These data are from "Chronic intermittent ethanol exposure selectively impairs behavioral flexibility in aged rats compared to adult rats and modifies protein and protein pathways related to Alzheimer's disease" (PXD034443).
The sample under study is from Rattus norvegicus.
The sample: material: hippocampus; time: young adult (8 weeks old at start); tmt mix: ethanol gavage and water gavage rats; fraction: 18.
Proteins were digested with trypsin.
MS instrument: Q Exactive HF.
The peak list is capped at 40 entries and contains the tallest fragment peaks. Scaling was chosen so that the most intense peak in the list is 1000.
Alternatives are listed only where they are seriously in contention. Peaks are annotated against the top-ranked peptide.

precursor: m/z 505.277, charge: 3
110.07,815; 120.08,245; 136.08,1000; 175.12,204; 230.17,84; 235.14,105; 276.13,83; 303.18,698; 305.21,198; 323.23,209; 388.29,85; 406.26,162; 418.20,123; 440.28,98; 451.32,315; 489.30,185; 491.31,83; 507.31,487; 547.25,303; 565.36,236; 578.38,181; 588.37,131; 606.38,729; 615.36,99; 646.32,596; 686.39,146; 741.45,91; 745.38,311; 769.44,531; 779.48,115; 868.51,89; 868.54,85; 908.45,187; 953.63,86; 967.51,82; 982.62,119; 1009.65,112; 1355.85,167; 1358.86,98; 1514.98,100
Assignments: 136.08 [Imm-Y] | 175.12 [y1] | 303.18 [y2] | 305.21 [tag ion] | 406.26 [b1] | 418.20 [y3] | 489.30 [b2-H2O] | 507.31 [b2] | 547.25 [y4] | 578.38 [a3] | 588.37 [b3-H2O] | 606.38 [b3] | 646.32 [y5] | 741.45 [a4] | 745.38 [y6] | 769.44 [b4] | 868.51 [b5] | 908.45 [y7]
What it could be:
1) (tmtpro)-TTVYVVEDQR: firm
Mods: a TMTpro tag on the N-terminus
Monoisotopic mass: 1512.8109 Da
Intensity explained: 64%
Bond coverage: 9 of 9
Protein: Cysteine-rich and transmembrane domain-containing protein 1 (Cystm1, D3ZR95)
Residues: 95-104
Taxon: Rattus norvegicus
Observed mass: 1512.809 Da
Order not fixed by the main ion series: none